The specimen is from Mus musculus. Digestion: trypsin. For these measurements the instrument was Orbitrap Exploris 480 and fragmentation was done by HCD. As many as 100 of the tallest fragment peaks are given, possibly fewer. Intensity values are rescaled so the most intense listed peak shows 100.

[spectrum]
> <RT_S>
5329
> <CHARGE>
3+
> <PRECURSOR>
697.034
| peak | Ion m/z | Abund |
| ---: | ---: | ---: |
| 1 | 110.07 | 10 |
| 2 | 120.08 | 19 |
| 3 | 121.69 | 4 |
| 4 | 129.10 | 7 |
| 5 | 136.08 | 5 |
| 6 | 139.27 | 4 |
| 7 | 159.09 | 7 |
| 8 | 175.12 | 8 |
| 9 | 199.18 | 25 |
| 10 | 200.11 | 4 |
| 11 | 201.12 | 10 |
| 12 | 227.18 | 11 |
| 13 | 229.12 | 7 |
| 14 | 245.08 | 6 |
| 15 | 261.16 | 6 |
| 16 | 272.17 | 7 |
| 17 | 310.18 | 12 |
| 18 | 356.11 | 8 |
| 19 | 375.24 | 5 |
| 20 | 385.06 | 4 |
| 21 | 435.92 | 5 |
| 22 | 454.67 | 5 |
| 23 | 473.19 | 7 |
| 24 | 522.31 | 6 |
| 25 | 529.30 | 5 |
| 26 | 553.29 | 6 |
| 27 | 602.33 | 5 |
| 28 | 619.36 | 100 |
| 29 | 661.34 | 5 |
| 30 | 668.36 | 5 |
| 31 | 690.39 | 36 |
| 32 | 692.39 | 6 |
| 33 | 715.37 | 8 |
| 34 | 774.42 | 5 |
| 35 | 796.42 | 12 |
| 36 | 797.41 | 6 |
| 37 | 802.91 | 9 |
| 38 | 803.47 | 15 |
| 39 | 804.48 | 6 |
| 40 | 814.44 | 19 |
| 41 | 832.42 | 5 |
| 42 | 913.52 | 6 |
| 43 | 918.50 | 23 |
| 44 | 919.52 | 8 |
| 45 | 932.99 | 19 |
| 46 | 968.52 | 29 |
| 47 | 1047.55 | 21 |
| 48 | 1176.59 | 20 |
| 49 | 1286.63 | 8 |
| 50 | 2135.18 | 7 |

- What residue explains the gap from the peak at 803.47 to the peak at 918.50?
  The separation is 115.03, consistent with aspartate (D) at residue mass 115.03.

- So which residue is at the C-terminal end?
  Arginine, R.

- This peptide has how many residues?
  It contains 19 residues.

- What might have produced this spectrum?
  QSVTIGEVVEEDLAPFSLR
Certainty: 99%
Other candidates: none found

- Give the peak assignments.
  - immonium F, 120.08
- y1, 175.12
- VT internal, 201.12
- EV internal, 229.12
- ED internal, 245.08
- y5++, 310.18
- y3, 375.24
- VEED internal, 473.19
- y4, 522.31
- b5, 529.30
- y5-NH3, 602.33
- y5, 619.36
- y6, 690.39
- b7, 715.37
- b8-H2O, 796.42
- b8-NH3, 797.41
- y7, 803.47
- b8, 814.44
- b9, 913.52
- y8, 918.50
- y9, 1047.55
- y10, 1176.59
- b12, 1286.63

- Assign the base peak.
  mz=619.36; ion=y5; description=the last 5 residues (PFSLR), charge 1+